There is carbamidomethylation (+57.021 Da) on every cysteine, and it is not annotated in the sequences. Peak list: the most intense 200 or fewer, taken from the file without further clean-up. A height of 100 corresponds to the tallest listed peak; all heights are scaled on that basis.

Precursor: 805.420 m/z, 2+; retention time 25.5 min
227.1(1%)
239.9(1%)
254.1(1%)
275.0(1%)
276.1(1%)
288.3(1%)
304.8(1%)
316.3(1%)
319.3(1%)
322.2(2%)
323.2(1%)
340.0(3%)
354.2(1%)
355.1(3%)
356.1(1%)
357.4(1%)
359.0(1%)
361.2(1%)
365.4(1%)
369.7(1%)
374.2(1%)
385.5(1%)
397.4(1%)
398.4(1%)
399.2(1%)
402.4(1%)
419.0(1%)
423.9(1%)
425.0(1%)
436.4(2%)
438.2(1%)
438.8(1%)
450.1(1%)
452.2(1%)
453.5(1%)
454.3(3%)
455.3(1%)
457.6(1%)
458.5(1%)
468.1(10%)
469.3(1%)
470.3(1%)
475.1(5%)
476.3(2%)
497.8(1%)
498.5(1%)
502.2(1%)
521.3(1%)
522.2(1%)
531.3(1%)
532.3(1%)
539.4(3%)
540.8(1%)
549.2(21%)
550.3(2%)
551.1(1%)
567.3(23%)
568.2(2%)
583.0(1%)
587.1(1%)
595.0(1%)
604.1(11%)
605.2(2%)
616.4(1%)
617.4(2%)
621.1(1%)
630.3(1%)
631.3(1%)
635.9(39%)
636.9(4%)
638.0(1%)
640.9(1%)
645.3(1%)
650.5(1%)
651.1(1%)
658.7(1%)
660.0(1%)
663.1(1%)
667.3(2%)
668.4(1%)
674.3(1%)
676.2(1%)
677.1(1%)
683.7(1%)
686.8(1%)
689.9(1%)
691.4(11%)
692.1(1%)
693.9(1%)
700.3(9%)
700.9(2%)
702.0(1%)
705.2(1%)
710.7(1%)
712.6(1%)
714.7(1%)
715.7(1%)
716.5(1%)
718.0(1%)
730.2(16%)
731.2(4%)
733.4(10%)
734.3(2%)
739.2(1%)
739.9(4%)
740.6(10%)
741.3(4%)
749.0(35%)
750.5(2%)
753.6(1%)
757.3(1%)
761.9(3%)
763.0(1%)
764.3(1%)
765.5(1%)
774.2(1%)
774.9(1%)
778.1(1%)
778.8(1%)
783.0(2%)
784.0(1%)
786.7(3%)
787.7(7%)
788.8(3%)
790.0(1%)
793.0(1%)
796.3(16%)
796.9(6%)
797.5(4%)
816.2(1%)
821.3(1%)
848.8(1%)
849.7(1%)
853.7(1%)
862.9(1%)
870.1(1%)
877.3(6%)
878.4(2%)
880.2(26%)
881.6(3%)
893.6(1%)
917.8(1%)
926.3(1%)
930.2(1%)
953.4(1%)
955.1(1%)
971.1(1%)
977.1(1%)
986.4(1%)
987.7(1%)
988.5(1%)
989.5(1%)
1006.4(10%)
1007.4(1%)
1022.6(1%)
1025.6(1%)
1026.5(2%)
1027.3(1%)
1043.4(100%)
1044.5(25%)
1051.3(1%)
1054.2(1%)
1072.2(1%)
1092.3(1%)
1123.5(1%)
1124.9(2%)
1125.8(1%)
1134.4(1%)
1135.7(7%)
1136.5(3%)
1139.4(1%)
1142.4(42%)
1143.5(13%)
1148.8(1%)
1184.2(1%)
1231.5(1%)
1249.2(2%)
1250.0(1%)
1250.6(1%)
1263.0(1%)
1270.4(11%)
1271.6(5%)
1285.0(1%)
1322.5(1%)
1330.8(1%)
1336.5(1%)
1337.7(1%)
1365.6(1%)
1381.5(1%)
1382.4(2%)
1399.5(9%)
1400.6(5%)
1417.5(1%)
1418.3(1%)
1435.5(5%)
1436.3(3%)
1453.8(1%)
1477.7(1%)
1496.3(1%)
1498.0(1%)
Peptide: LPEKVYFEENSVR (very high, 99%)
Elemental formula: C73H112N18O23
Intensity explained: 74%
Bond coverage: 10 of 12
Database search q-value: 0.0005
From protein: Aldehyde-alcohol dehydrogenase (C8U37_1337, A0A2T5I843)
Position in protein: 466-478
Measured neutral mass: 1608.825 Da
Labelled peaks: 322.2 is b3-H2O; 340.0 is b3; 468.1 is b4; 475.1 is y4; 539.4 is a5; 549.2 is b5-H2O; 550.3 is b5-H2O iso1; 567.3 is b5; 568.2 is b5 iso1; 604.1 is y5; 605.2 is y5 iso1; 635.9 is y10++; 691.4 is y11-H2O++; 700.3 is y11++; 730.2 is b6; 731.2 is b6 iso1; 733.4 is y6; 734.3 is y6 iso1; 739.9 is y12-H2O++; 749.0 is y12++; 796.3 is precursor-H2O++; 877.3 is b7; 878.4 is b7 iso1; 880.2 is y7; 1006.4 is b8; 1007.4 is b8 iso1; 1043.4 is y8; 1044.5 is y8 iso1; 1142.4 is y9; 1143.5 is y9 iso1; 1270.4 is y10; 1271.6 is y10 iso1; 1399.5 is y11; 1400.6 is y11 iso1; 1435.5 is b12; 1436.3 is b12 iso1

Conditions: The analysed material came from Trichococcus patagoniensis. The sample: strain: DSM 18806T; material: cells; treatment: growth at 30 °C; extract: French press lysate, in-gel tryptic digest; fraction: gel slice a. Proteolysis was carried out with trypsin. Run on LTQ Orbitrap, fragmented with CID. Low-resolution MS/MS; allow 0.5 m/z on fragment masses.